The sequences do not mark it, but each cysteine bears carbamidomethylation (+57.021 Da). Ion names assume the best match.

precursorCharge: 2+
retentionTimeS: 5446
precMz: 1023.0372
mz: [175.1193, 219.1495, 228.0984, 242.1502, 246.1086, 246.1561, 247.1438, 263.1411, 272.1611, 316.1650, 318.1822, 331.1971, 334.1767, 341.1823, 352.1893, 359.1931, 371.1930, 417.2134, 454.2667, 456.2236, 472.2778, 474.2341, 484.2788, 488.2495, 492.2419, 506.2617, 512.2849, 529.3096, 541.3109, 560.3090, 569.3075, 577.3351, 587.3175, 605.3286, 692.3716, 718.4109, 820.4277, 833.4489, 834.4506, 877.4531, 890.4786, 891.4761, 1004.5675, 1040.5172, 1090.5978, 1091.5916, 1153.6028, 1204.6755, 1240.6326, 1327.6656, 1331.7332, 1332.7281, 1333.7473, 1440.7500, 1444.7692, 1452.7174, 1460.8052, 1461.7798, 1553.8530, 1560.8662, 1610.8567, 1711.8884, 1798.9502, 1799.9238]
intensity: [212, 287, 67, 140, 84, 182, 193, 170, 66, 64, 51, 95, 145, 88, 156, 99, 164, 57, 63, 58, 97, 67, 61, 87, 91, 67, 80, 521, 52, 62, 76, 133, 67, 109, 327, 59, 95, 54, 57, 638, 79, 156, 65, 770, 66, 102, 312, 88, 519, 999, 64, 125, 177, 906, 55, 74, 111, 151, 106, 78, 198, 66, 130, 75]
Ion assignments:
- 175.1193: y_1 +R
- 246.1561: y_2 +A
- 529.3096: y_5 +PSV
- 692.3716: y_6 +Y
- 820.4277: y_7 +Q
- 877.4531: y_8 +G
- 1040.5172: y_9 +Y
- 1153.6028: y_10 +L
- 1240.6326: y_11 +S
- 1327.6656: y_12 +S
- 1440.7500: y_13 +L
- 1610.8567: y_15 +GI
- 1711.8884: y_16 +T
- 1798.9502: y_17 +S
- 247.1438: b_2 +FV
- 334.1767: b_3 +S
- 492.2419: b_5 +TG
- 605.3286: b_6 +I
- 718.4109: b_7 +L
- 1799.9238: b_17
- 512.2849: y_5-17
- 316.1650: b_3-18
- 417.2134: b_4-18
- 474.2341: b_5-18
- 587.3175: b_6-18
- 219.1495: a_2
- 577.3351: a_6
- 228.0984: internal-STG-18
- 246.1086: internal-STG
- 272.1611: internal-TGI
- 359.1931: internal-STGI
Candidate sequences:
  FVSTGILSSLYGQYPSVAR (high)
Precursor error: -1.5 ppm; Share of listed intensity explained: 71%; Bonds covered: 15 of 18; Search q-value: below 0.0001; Protein: Alpha-2-macroglobulin (MXAN_2974, Q1D840); Organism: Myxococcus xanthus; Neutral mass: 2044.060 Da; Order taken from the database: F1-V2, P15-V17
Probably co-isolated: LQELVQGALSLGPEVAYVR (2+, m/z 1021.57): b_2 242.1502, b_3 371.1930, b_4 484.2788, y_7 833.4489, y_8 890.4786, y_13 1331.7332

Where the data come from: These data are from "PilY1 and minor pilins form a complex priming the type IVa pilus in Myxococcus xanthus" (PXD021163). This one is from Myxococcus xanthus DK 1622. Sample details: strain: DK1622 derivative. Proteins were cut into peptides with trypsin. Run on Q Exactive.